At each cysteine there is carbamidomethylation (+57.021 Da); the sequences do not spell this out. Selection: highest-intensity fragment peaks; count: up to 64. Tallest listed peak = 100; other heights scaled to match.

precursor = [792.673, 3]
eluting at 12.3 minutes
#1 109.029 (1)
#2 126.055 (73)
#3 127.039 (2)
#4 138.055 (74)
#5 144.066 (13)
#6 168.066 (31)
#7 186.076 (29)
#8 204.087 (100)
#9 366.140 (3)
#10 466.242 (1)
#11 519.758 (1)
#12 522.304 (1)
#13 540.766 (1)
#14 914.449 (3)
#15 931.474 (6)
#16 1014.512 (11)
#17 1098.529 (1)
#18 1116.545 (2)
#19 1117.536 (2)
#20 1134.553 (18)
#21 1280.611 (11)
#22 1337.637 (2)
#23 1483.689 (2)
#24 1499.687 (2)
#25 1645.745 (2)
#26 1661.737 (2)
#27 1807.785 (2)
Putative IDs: none found

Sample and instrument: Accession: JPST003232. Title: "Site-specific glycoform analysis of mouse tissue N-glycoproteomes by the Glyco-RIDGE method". Biological source: Mus musculus. The sample: material: pancreas. Proteolytic enzyme: trypsin. The spectra were recorded on LTQ Orbitrap Velos.